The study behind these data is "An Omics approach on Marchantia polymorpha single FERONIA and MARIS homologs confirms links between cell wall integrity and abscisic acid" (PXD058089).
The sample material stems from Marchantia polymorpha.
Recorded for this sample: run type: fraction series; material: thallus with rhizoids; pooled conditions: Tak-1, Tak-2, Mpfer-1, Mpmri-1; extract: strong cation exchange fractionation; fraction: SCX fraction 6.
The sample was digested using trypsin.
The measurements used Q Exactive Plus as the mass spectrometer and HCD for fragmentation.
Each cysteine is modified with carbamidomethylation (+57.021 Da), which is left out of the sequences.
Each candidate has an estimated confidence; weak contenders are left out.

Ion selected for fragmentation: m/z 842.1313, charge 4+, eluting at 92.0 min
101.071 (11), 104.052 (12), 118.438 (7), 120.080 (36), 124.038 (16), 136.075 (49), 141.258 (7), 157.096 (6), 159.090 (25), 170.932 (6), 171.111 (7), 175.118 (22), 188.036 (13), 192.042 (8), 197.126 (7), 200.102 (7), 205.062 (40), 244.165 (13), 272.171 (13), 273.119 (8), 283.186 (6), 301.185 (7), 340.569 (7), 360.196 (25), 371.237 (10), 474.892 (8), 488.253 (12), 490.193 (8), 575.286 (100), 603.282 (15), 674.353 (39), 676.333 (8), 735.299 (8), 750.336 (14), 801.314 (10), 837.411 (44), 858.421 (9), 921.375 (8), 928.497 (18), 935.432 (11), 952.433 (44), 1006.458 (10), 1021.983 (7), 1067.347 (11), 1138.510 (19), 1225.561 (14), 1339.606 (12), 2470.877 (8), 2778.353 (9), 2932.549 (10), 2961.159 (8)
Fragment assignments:
y5	575.286
Y immonium	136.075
y7	837.411
y8	952.433
b2	205.062
y6	674.353
F immonium	120.080
y3	360.196
W immonium	159.090
y1	175.118
y9	1138.510
b6	603.282
b7	750.336
y10	1225.561
y4	488.253
M immonium	104.052
y11	1339.606
Q immonium	101.071
b9	935.432
b10	1006.458
b5	490.193
internal-SQG	273.119
Proposed peptide: GM[Oxidation]VDALFQGATGM[Oxidation]GTQNAIMNSWDYVSQGQR 0.55 or GM[Oxidation]VDALFQGATGMGTQNAIM[Oxidation]NSWDYVSQGQR 0.45
Too few site-determining ions to place the modification firmly.